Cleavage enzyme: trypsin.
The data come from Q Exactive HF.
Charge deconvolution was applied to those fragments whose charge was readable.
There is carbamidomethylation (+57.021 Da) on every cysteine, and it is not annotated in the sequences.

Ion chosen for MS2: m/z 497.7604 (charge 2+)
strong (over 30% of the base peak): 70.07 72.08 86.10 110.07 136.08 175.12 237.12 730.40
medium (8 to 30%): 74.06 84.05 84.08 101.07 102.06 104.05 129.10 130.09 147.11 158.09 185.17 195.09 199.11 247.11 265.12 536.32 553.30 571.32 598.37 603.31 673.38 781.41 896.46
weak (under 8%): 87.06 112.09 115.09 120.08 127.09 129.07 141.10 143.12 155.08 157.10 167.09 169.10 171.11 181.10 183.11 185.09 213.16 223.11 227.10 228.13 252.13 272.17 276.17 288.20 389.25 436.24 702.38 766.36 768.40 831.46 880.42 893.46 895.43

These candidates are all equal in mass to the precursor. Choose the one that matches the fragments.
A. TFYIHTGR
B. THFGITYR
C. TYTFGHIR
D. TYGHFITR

Answer: D

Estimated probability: 99%
Fragment assignments:
ion	m/z
a1	74.06
imm(L/I)	86.10
imm(H)	110.07
imm(R-NH3)	112.09
imm(F)	120.08
imm(Y)	136.08
y1-NH3	158.09
int GH-CO	167.09
y1	175.12
int GH	195.09
a2	237.12
b2-H2O	247.11
b2	265.12
y2	276.17
y3	389.25
y4	536.32
y5	673.38
y6	730.40
y7	893.46